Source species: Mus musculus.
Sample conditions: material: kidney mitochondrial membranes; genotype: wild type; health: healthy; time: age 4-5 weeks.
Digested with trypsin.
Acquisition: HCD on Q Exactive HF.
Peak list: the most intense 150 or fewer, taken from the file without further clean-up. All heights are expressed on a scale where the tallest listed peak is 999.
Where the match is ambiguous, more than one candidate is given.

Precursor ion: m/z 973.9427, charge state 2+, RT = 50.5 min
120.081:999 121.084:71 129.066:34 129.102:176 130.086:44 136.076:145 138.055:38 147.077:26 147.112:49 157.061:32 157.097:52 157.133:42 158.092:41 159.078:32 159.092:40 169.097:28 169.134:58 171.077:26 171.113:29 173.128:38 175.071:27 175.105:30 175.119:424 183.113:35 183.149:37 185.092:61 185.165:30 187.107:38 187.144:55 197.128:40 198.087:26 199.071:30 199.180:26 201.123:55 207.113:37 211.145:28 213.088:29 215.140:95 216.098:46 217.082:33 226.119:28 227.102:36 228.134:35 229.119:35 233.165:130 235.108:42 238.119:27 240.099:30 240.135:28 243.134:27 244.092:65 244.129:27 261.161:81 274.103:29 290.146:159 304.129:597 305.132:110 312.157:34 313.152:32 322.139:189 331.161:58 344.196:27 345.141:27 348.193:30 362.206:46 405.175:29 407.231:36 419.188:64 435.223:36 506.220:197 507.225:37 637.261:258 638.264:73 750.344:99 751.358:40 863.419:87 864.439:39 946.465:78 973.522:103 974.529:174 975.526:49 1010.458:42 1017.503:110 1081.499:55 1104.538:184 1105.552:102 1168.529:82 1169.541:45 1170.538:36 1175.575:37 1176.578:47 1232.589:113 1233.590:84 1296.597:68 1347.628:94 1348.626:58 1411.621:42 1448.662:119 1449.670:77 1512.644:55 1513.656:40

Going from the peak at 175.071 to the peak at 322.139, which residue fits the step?
Here the gap is 147.068, a match for phenylalanine (F) with its residue mass of 147.068.

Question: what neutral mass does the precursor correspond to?
That works out to 1945.871 Da: (m/z − 1.00728) × 2.

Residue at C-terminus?
R, arginine.

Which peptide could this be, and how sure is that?
SSFLTDGASAM(+15.99)LIMSEDR (confidence 0.99)

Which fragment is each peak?
120.08 = imm. F | 304.13 = b3-H2O | 175.12 = y1 | 637.26 = y5 | 506.22 = y4 | 322.14 = b3 | 1104.54 = y10-CH4SO | 290.15 = y2 | 233.17 = internal-FL-CO | 1448.66 = y14-CH4SO | 1232.59 = y12-CH4SO | 1017.50 = y9-CH4SO | 305.13 = b3-H2O M+1 | 750.34 = y6 | 215.14 = internal-LT | 863.42 = y7 | 1233.59 = y12-CH4SO M+1 | 1168.53 = y10 | 261.16 = internal-FL | 946.47 = y8-CH4SO | 1449.67 = y14-CH4SO M+1 | 638.26 = y5 M+1 | 121.08 = imm. F M+1 | 1296.60 = y12 | 244.09 = internal-DGA | 419.19 = y3 | 1081.50 = y9 | 187.14 = internal-LT-CO | 1176.58 = y11-CH4SO M+1 | 216.10 = internal-GAS | 362.21 = internal-FLT | 1169.54 = y10 M+1 | 1411.62 = y13 | 235.11 = internal-SF | 1010.46 = y8 | 158.09 = y1-NH3 | 197.13 = internal-LT-H2O | 507.23 = y4 M+1 | 1175.58 = y11-CH4SO | 207.11 = internal-SF-CO | 435.22 = b4 | 1170.54 = y10 M+2 | 407.23 = a4 | 129.07 = internal-GA | 217.08 = internal-TD | 159.08 = internal-AS | 157.06 = b2-H2O | 199.07 = internal-TD-H2O | 348.19 = internal-SFL | 274.10 = internal-TDG | 175.07 = b2 | 345.14 = internal-TDGA | 344.20 = internal-FLT-H2O | 198.09 = internal-GAS-H2O | 147.08 = a2

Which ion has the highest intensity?
m/z 120.081 is labelled imm. F, which refers to the immonium ion of phenylalanine.

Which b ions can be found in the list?
b2, b3 and b4.

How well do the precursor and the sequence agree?
Calculation gives m/z 973.9453, hence an error of -2.7 ppm.

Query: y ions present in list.
y1, y2, y3, y4, y5, y6, y7, y8, y9, y10, y12 and y13.